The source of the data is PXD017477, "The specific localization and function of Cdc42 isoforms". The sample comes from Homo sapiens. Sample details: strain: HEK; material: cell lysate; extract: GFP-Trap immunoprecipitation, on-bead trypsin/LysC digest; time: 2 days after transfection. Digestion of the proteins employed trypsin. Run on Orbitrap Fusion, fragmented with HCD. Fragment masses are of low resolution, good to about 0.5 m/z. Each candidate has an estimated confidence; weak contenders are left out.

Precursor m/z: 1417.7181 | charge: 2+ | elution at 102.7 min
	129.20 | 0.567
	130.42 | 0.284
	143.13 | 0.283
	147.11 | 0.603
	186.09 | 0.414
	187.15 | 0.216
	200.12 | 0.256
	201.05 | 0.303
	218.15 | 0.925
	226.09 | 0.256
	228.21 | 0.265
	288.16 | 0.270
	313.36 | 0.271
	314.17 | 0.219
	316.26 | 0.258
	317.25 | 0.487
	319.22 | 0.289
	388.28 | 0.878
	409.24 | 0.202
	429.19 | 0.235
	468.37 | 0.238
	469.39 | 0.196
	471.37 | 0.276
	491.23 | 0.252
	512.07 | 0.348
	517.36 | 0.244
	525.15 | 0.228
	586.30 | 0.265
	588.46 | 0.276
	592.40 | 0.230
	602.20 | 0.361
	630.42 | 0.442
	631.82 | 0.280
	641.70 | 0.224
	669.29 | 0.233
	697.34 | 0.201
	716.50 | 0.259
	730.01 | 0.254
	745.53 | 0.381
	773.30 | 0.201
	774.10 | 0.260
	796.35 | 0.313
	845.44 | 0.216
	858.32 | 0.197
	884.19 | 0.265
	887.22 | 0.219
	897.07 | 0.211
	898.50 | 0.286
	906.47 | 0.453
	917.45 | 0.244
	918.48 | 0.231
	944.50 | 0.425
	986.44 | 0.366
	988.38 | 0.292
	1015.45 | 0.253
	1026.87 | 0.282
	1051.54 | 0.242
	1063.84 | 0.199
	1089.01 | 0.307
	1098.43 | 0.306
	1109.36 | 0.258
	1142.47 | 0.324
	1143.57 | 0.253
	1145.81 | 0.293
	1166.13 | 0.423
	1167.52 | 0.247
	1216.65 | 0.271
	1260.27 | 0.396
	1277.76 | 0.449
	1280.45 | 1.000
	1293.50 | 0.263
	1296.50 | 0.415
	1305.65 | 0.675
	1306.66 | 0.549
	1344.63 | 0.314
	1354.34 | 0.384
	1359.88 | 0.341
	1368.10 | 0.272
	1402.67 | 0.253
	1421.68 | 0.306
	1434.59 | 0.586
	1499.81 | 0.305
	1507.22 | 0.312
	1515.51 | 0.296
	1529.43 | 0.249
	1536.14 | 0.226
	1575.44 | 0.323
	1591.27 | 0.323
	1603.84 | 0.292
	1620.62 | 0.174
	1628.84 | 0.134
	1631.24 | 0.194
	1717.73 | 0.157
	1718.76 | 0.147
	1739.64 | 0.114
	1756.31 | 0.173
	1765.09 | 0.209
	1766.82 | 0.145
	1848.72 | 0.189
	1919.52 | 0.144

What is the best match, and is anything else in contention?
* FEPTVFRDTLVQGLNEAGDDLEAVAK (0.99)

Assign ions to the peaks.
147.11 (y1 +K), 218.15 (y2 +A), 317.25 (y3 +V), 388.28 (y4 +A), 517.36 (y5 +E), 630.42 (y6 +L), 745.53 (y7 +D), 917.45 (y9 +GD), 988.38 (y10 +A), 1344.63 (y13 +LNE), 1628.84 (y16 +VQG), 1305.65 (b11), 1603.84 (b14 +QGL), 129.20 (y1-18), 200.12 (y2-18), 1277.76 (a11), 1306.66 (b11+i)

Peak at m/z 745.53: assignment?
For m/z 745.53, the assignment is y7: the last 7 residues (DLEAVAK), charge 1+.

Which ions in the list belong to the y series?
y1, y2, y3, y4, y5, y6, y7, y9, y10, y13 and y16.

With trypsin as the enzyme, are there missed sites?
Missed cleavages: 1; C-terminal to R7.

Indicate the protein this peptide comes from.
eIF5-mimic protein 1 (BZW2, Q9Y6E2), residues 25 to 50.